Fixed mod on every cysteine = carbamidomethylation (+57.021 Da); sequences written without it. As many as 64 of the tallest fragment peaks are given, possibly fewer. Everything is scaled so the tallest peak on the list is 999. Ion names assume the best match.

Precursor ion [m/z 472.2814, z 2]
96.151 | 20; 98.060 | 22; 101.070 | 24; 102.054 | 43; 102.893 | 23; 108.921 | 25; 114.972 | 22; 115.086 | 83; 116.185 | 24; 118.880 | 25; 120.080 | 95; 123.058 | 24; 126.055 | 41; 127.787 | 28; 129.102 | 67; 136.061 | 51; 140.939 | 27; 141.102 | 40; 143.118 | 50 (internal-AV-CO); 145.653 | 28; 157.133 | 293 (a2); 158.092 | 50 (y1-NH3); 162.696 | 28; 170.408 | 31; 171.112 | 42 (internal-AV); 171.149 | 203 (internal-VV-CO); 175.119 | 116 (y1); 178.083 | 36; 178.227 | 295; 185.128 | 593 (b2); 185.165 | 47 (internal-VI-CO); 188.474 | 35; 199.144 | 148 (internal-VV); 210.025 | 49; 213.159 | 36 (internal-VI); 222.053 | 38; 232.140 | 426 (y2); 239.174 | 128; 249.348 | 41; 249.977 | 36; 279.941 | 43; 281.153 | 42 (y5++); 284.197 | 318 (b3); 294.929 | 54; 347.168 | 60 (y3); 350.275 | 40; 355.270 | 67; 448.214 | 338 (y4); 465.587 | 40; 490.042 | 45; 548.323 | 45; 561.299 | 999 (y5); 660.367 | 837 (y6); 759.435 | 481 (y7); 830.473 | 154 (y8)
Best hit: LAVVITDGR
Conf.: confident, 99%
Modified residues: none
Calculated monoisotopic mass: 942.5498 Da
Error: -1.7 ppm
Explained intensity: 75%
Backbone bonds with an ion: 8 of 8
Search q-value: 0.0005
Neutral mass: 942.548 Da
Residues whose order the peaks leave open: none

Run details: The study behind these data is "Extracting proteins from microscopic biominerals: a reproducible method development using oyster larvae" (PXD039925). Sampled organism(s): Magallana hongkongensis. Conditions of this sample: material: larval shell; time: larva. Proteolysis: trypsin. Data were collected with HCD fragmentation on Orbitrap Fusion Lumos.